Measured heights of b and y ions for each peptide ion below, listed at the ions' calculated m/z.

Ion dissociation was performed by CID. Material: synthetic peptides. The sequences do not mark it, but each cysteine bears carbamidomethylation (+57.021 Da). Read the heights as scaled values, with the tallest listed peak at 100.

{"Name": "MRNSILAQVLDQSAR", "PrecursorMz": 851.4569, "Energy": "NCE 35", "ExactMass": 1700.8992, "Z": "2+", "peaks": {"1527.79": [5, "b14"], "1456.76": [1, "b13"], "1414.76": [11, "y13"], "1369.73": [3, "b12"], "1300.72": [6, "y12"], "1241.67": [100, "b11"], "1213.69": [5, "y11"], "1126.64": [8, "b10"], "1100.61": [21, "y10"], "1013.56": [7, "b9"], "987.52": [18, "y9"], "916.48": [6, "y8"], "914.49": [8, "b8"], "788.43": [6, "y7"], "786.43": [7, "b7"], "785.94": [1, "y14++"], "764.40": [1, "b14++"], "728.88": [1, "b13++"], "715.39": [6, "b6"], "689.36": [6, "y6"], "685.37": [1, "b12++"], "621.34": [1, "b11++"], "607.35": [1, "y11++"], "602.31": [2, "b5"], "576.27": [5, "y5"], "507.28": [1, "b9++"], "494.26": [1, "y9++"], "489.22": [2, "b4"], "461.25": [56, "y4"], "457.75": [1, "b8++"], "402.19": [1, "b3"], "333.19": [1, "y3"], "288.15": [2, "b2"], "246.16": [1, "y2"]}}

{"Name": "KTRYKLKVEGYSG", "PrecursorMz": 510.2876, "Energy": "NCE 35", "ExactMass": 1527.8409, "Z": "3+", "peaks": {"1203.72": [1, "b10"], "1143.60": [1, "y10"], "1017.66": [1, "b8"], "980.54": [1, "y9"], "918.59": [1, "b7"], "852.45": [2, "y8"], "790.49": [1, "b6"], "739.36": [2, "y7"], "727.41": [41, "b12++"], "700.88": [13, "y12++"], "683.90": [100, "b11++"], "677.41": [2, "b5"], "650.36": [1, "y11++"], "611.27": [2, "y6"], "602.36": [9, "b10++"], "573.85": [12, "b9++"], "572.31": [1, "y10++"], "549.31": [1, "b4"], "512.20": [1, "y5"], "459.80": [3, "b7++"], "395.75": [2, "b6++"], "383.16": [1, "y4"], "370.18": [1, "y7++"], "339.21": [2, "b5++"], "326.13": [1, "y3"], "275.16": [1, "b4++"], "230.15": [1, "b2"], "163.07": [13, "y2"]}}

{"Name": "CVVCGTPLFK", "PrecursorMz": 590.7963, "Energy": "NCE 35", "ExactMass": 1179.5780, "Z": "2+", "peaks": {"1034.48": [6, "b9"], "1020.55": [1, "y9"], "921.49": [100, "y8"], "887.41": [4, "b8"], "822.42": [75, "y7"], "774.33": [2, "b7"], "677.27": [11, "b6"], "662.39": [40, "y6"], "605.37": [6, "y5"], "576.23": [4, "b5"], "519.21": [11, "b4"], "504.32": [31, "y4"], "461.25": [10, "y8++"], "411.71": [4, "y7++"], "407.27": [2, "y3"], "359.17": [25, "b3"], "303.19": [1, "y5++"], "294.18": [5, "y2"], "260.11": [36, "b2"]}}

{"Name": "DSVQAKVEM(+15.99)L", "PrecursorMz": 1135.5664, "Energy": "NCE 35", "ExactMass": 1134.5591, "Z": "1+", "peaks": {"1020.54": [51, "y9"], "1004.47": [33, "b9"], "933.51": [7, "y8"], "857.44": [70, "b8"], "834.44": [11, "y7"], "728.39": [100, "b7"], "706.38": [24, "y6"], "635.34": [22, "y5"], "629.33": [13, "b6"], "507.25": [1, "y4"], "501.23": [27, "b5"], "430.19": [4, "b4"], "408.18": [1, "y3"]}}

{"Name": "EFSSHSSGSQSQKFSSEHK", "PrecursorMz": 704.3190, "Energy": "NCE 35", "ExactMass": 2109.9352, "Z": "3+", "peaks": {"1698.74": [2, "b16"], "1436.68": [1, "y13"], "1377.60": [2, "b13"], "1292.62": [4, "y11"], "1249.51": [5, "b12"], "1205.59": [1, "y10"], "1121.45": [5, "b11"], "1077.53": [8, "y9"], "1034.42": [18, "b10"], "991.45": [19, "y18++"], "982.92": [67, "b18++"], "917.92": [56, "y17++"], "914.39": [90, "b17++"], "906.36": [21, "b9"], "862.44": [32, "y7"], "819.33": [12, "b8"], "806.36": [13, "b15++"], "762.84": [99, "b14++"], "762.36": [99, "y14++"], "762.31": [99, "b7"], "734.35": [51, "y6"], "718.84": [32, "y13++"], "689.31": [81, "b13++"], "675.33": [100, "y12++"], "675.27": [100, "b6"], "646.82": [39, "y11++"], "603.30": [10, "y10++"], "588.24": [23, "b5"], "587.28": [30, "y5"], "561.23": [20, "b11++"], "539.27": [13, "y9++"], "517.71": [11, "b10++"], "500.25": [11, "y4"], "495.75": [10, "y8++"], "453.68": [4, "b9++"], "451.18": [2, "b4"], "431.72": [13, "y7++"], "413.21": [3, "y3"], "381.66": [4, "b7++"], "364.15": [17, "b3"], "338.14": [4, "b6++"], "284.17": [18, "y2"], "277.12": [3, "b2"]}}

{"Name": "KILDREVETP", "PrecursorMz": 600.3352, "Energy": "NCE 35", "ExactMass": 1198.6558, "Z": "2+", "peaks": {"1084.60": [9, "b9"], "1071.57": [7, "y9"], "983.55": [13, "b8"], "958.48": [10, "y8"], "854.51": [7, "b7"], "845.40": [3, "y7"], "755.44": [3, "b6"], "730.37": [6, "y6"], "626.40": [1, "b5"], "574.27": [1, "y5"], "542.80": [100, "b9++"], "536.29": [1, "y9++"], "492.28": [8, "b8++"], "470.30": [5, "b4"], "445.23": [1, "y4"], "427.76": [3, "b7++"], "423.20": [1, "y7++"], "378.22": [1, "b6++"], "355.27": [1, "b3"], "346.16": [1, "y3"], "242.19": [1, "b2"], "217.12": [4, "y2"]}}

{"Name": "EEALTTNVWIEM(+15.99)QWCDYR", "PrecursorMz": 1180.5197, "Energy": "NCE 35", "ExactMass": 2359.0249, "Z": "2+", "peaks": {"1917.83": [5, "y14"], "1907.83": [2, "b15"], "1816.78": [9, "y13"], "1747.80": [5, "b14"], "1715.73": [12, "y12"], "1601.69": [16, "y11"], "1561.72": [5, "b13"], "1502.62": [100, "y10"], "1433.66": [3, "b12"], "1316.54": [49, "y9"], "1286.63": [6, "b11"], "1203.46": [68, "y8"], "1157.58": [14, "b10"], "1074.41": [28, "y7"], "1051.48": [6, "y16++"], "1044.50": [11, "b9"], "1015.96": [7, "y15++"], "959.42": [5, "y14++"], "927.38": [17, "y6"], "908.89": [1, "y13++"], "858.42": [16, "b8"], "858.37": [16, "y12++"], "801.35": [2, "y11++"], "799.32": [23, "y5"], "759.35": [2, "b7"], "645.31": [2, "b6"], "613.24": [20, "y4"], "544.26": [1, "b5"], "453.21": [5, "y3"], "443.21": [2, "b4"], "338.18": [4, "y2"], "330.13": [1, "b3"]}}

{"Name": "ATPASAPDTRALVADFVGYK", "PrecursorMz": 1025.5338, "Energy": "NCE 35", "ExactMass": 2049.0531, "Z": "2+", "peaks": {"1903.95": [7, "b19"], "1877.98": [1, "y18"], "1780.92": [2, "y17"], "1740.89": [10, "b18"], "1709.89": [9, "y16"], "1683.87": [38, "b17"], "1622.85": [5, "y15"], "1584.80": [13, "b16"], "1551.82": [47, "y14"], "1454.76": [5, "y13"], "1437.73": [86, "b15"], "1339.74": [69, "y12"], "1322.71": [19, "b14"], "1251.67": [33, "b13"], "1238.69": [5, "y11"], "1152.60": [16, "b12"], "1082.59": [13, "y10"], "1039.52": [3, "b11"], "1011.55": [6, "y9"], "968.48": [17, "b10"], "952.48": [17, "b19++"], "939.49": [100, "y18++"], "898.47": [12, "y8"], "890.97": [7, "y17++"], "870.95": [6, "b18++"], "855.45": [8, "y16++"], "842.44": [7, "b17++"], "812.38": [8, "b9"], "811.93": [8, "y15++"], "799.40": [25, "y7"], "776.41": [23, "y14++"], "728.36": [17, "y6"], "719.37": [5, "b15++"], "711.33": [6, "b8"], "670.37": [13, "y12++"], "626.34": [2, "b13++"], "613.33": [50, "y5"], "596.30": [5, "b7"], "520.26": [4, "b11++"], "499.25": [5, "b6"], "466.27": [9, "y4"], "428.21": [4, "b5"], "367.20": [19, "y3"], "341.18": [2, "b4"], "310.18": [3, "y2"]}}

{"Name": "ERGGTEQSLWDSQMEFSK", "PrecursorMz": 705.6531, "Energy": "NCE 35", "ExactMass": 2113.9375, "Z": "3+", "peaks": {"1772.78": [1, "y15"], "1357.61": [1, "y11"], "1346.60": [1, "b12"], "1270.58": [1, "y10"], "1259.57": [2, "b11"], "1157.49": [83, "y9"], "1144.54": [2, "b10"], "993.45": [18, "y17++"], "984.92": [23, "b17++"], "971.41": [77, "y8"], "958.46": [60, "b9"], "941.41": [59, "b16++"], "915.40": [13, "y16++"], "886.89": [16, "y15++"], "867.87": [77, "b15++"], "856.39": [56, "y7"], "845.37": [21, "b8"], "803.35": [39, "b14++"], "769.35": [21, "y6"], "758.34": [19, "b7"], "743.34": [7, "y12++"], "737.83": [18, "b13++"], "679.31": [23, "y11++"], "673.80": [100, "b12++"], "641.30": [67, "y5"], "635.79": [17, "y10++"], "630.29": [56, "b11++"], "630.28": [56, "b6"], "579.25": [40, "y9++"], "572.77": [60, "b10++"], "510.26": [27, "y4"], "501.24": [10, "b5"], "486.21": [5, "y8++"], "479.73": [43, "b9++"], "423.19": [6, "b8++"], "400.19": [8, "b4"], "385.18": [4, "y6++"], "381.21": [29, "y3"], "379.68": [4, "b7++"], "343.17": [2, "b3"], "321.15": [2, "y5++"], "315.65": [4, "b6++"], "286.15": [2, "b2"], "251.12": [1, "b5++"], "234.14": [11, "y2"]}}

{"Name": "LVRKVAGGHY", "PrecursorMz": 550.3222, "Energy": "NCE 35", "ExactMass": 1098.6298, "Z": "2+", "peaks": {"918.56": [2, "b9"], "887.48": [1, "y8"], "781.50": [9, "b8"], "731.38": [2, "y7"], "724.48": [6, "b7"], "667.46": [7, "b6"], "603.29": [1, "y6"], "596.42": [6, "b5"], "504.22": [8, "y5"], "497.36": [8, "b4"], "493.78": [2, "y9++"], "459.79": [100, "b9++"], "444.25": [3, "y8++"], "433.18": [5, "y4"], "391.26": [1, "b8++"], "376.16": [2, "y3"], "369.26": [3, "b3"], "366.20": [1, "y7++"], "362.75": [1, "b7++"], "319.14": [6, "y2"], "213.16": [1, "b2"], "182.08": [2, "y1"]}}